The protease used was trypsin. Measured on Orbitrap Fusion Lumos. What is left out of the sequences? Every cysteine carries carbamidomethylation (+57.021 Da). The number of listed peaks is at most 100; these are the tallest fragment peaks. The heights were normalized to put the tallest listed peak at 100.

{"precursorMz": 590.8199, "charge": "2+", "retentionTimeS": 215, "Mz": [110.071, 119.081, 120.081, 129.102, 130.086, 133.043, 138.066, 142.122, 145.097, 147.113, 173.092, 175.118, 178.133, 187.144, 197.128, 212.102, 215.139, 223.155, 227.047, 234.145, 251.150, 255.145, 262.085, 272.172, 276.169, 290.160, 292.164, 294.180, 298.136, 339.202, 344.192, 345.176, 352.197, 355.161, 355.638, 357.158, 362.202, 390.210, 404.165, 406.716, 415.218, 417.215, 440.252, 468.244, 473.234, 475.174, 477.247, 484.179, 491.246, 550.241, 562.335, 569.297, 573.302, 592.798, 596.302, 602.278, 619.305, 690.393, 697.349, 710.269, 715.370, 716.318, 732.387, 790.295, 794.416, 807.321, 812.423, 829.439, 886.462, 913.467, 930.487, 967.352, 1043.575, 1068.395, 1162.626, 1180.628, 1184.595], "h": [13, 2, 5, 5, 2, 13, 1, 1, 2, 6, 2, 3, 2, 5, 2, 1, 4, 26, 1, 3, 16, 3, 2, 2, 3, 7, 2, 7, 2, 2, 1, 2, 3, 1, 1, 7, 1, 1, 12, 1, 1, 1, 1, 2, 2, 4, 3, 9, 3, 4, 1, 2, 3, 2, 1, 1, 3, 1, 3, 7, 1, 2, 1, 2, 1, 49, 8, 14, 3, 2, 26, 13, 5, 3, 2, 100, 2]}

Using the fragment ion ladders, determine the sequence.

The neutral mass calculated from the precursor m/z 590.8199 and charge 2+ is 1179.625 Da.

y ladder, read from the C-terminal end, beginning with water plus a proton (19.018):
y1 147.113: +128.095 = K
y2 234.145: +87.032 = S
y3 362.202: +128.057 = Q
y4 491.246: +129.044 = E
y5 619.305: +128.059 = Q
y6 732.387: +113.082 = L/I
y7 829.439: +97.052 = P
y8 930.487: +101.048 = T
y9 1043.575: +113.088 = L/I
Beyond the last y ion, up to the whole peptide (MH+): 137.06 = H

b fragments, read from the N-terminus, starting with one proton (1.007):
b2 251.150: +250.143 = a gap consistent with H + L/I
b3 352.197: +101.047 = T
b5 562.335: +210.138 = a gap consistent with L/I + P
b6 690.393: +128.058 = Q

We match the spectrum to HITPLQEQSK, calculated mass 1179.625 Da. The ladders do not distinguish L from I.

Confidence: 99%
What each peak is:
110.07: H immonium
129.10: y1-H2O
130.09: y1-NH3
147.11: y1
223.16: a2
234.15: y2
251.15: b2
339.20: internal-PLQ
344.19: y3-H2O
345.18: y3-NH3
352.20: b3
362.20: y3
406.72: y7-NH3²⁺
440.25: internal-TPLQ
468.24: internal-PLQE
473.23: y4-H2O
491.25: y4
562.34: b5
596.30: internal-PLQEQ
602.28: y5-NH3
619.31: y5
690.39: b6
732.39: y6
829.44: y7
913.47: y8-NH3
930.49: y8
1043.58: y9
1180.63: precursor